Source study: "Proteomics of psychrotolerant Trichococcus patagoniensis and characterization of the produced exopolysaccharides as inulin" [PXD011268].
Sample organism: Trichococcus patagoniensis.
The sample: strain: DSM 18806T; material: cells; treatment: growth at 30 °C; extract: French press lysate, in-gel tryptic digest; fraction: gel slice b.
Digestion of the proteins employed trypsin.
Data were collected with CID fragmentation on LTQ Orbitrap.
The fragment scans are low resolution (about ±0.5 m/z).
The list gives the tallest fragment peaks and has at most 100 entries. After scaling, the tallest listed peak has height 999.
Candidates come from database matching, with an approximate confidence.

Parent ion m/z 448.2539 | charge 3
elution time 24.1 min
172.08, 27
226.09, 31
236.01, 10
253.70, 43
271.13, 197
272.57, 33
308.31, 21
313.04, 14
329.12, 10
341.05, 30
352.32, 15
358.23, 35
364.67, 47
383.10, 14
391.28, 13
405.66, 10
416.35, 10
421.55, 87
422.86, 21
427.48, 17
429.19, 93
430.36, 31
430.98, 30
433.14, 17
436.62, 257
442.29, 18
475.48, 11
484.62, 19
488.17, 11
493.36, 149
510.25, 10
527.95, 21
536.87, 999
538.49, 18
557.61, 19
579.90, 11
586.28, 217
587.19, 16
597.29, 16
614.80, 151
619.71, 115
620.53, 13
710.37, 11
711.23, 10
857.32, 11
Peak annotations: 172.08: b2, 271.13: b3, 272.57: y4 2+, 341.05: b4-NH3, 358.23: b4, 429.19: y7 2+, 493.36: y8 2+, 527.95: y9-H2O 2+, 536.87: y9 2+, 586.28: y10 2+, 614.80: y11 2+
Likeliest peptide: NGVSQEIAQLKR, probability 99%
Calculated mass: 1341.7365 Da
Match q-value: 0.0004
Source protein: Serine--tRNA ligase (serS, A0A2T5IIC9)
Protein's organism: Trichococcus patagoniensis